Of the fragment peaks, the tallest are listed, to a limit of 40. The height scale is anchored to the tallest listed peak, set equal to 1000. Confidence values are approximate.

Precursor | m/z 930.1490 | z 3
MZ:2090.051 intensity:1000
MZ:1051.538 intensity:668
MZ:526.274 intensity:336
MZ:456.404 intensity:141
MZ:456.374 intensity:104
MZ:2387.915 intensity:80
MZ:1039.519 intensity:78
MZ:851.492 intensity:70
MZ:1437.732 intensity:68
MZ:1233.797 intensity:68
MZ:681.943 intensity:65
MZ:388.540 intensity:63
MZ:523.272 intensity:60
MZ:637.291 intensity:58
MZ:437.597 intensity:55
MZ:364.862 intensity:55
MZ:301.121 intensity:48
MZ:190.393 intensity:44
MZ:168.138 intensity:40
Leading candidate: ANTWLIPPTAAQSPAAFPPLPVEDER (prob. 0.60)
Neutral mass: 2787.425 Da
Peak assignments:
y9 1051.538
y9^2 526.274
y13 1437.732
y20 2090.051

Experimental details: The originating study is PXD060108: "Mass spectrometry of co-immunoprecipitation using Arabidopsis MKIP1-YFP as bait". The sample material stems from Arabidopsis thaliana. The sample: strain: Col-0; extract: anti-YFP co-immunoprecipitate. Protease used: trypsin. Tandem mass spectra were obtained on Q Exactive. These are deconvoluted peaks, so an ion of higher charge, the precursor included, can appear at its 1+ m/z.